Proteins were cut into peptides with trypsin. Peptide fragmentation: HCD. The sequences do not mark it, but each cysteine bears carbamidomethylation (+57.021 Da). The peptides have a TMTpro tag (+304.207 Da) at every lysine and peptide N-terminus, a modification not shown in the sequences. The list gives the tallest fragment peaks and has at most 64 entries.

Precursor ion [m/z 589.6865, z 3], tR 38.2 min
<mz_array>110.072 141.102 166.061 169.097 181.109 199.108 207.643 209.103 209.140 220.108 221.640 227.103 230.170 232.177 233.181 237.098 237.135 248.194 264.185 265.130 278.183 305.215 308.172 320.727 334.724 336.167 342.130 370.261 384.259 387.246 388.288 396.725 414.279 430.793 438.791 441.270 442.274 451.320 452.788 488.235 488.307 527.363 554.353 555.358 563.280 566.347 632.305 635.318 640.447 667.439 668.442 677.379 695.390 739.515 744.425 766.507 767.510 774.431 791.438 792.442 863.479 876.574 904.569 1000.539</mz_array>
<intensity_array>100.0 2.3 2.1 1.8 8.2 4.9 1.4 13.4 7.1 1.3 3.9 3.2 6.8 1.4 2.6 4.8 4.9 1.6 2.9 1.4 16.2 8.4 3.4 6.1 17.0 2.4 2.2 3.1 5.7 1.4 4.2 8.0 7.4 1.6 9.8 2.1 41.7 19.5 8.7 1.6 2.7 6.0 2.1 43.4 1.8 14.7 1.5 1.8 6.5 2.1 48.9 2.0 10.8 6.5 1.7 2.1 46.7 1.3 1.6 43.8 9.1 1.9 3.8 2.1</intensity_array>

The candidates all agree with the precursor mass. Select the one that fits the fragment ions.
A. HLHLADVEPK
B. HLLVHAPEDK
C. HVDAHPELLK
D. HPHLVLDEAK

Answer: B

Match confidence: 0.99
Fragment annotation:
m/z 451.320: y1
m/z 566.347: y2
m/z 695.390: y3
m/z 792.442: y4
m/z 396.725: y4++
m/z 863.479: y5
m/z 1000.539: y6
m/z 442.274: b1
m/z 221.640: b1++
m/z 555.358: b2
m/z 278.183: b2++
m/z 668.442: b3
m/z 334.724: b3++
m/z 767.510: b4
m/z 384.259: b4++
m/z 904.569: b5
m/z 452.788: b5++
m/z 488.307: b6++
m/z 677.379: y3-H2O
m/z 774.431: y4-H2O
m/z 414.279: a1
m/z 527.363: a2
m/z 640.447: a3
m/z 739.515: a4
m/z 876.574: a5
m/z 141.102: int. AP-CO
m/z 169.097: int. AP
m/z 181.109: int. HA-CO
m/z 199.108: int. PE-CO
m/z 209.103: int. HA
m/z 209.140: int. VH-CO
m/z 227.103: int. PE
m/z 237.135: int. VH
m/z 308.172: int. VHA
m/z 342.130: int. PED
m/z 110.072: imm(H)
m/z 305.215: whole tag